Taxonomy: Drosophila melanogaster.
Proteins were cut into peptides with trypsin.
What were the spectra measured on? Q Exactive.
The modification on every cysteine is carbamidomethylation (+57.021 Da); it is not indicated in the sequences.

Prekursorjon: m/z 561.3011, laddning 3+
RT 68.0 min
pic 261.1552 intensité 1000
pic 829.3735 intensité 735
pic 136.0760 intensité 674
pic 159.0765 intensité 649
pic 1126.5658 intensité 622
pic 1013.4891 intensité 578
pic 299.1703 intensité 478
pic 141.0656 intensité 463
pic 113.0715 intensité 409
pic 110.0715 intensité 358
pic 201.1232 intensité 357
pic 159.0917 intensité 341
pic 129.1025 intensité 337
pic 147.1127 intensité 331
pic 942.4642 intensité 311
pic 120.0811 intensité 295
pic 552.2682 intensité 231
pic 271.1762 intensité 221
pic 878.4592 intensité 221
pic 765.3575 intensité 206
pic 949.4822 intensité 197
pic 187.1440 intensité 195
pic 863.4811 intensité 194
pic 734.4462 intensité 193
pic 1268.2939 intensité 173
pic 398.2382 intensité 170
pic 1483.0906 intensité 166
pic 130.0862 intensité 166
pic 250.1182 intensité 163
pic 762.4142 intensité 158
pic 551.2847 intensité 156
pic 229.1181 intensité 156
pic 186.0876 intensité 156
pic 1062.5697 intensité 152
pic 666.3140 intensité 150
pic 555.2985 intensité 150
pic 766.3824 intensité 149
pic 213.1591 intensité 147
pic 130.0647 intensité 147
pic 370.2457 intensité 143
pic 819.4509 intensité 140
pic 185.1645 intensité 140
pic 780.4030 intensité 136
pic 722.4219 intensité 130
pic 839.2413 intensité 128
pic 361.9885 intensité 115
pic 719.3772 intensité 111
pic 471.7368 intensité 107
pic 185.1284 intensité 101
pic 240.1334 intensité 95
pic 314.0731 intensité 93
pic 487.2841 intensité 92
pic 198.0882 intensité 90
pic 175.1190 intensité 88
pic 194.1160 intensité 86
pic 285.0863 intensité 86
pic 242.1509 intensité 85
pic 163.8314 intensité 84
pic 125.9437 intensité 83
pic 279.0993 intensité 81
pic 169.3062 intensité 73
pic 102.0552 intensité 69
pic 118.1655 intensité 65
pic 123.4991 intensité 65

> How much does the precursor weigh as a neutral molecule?
M = (m/z − 1.00728) × 3 = 1680.881 Da.

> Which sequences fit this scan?
GTGGALVLALYDEM[+15.9949]KK
Match probability: 99%

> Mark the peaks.
829.3735  y(6)
136.0760  immonium Y
159.0765  b(2)
1126.5658  y(9)
1013.4891  y(8)
299.1703  int GGAL
141.0656  b(2)-H2O
129.1025  y(1)-H2O
147.1127  y(1)
942.4642  y(7)
878.4592  y(7)-CH4SO
130.0862  y(1)-NH3
762.4142  y(14)^2
551.2847  y(4)
186.0876  int GGA
666.3140  y(5)
555.2985  precursor-H2O^3
722.4219  b(9)-H2O
471.7368  y(7)^2
487.2841  y(4)-CH4SO
198.0882  b(3)-H2O
242.1509  int GAL
102.0552  immonium E

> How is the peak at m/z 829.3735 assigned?
That peak, m/z 829.3735, is y(6): the last 6 residues (YDEMKK), charge 1+.

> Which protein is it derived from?
ADP/ATP translocase (Ant2, O62526), residues 290 to 305.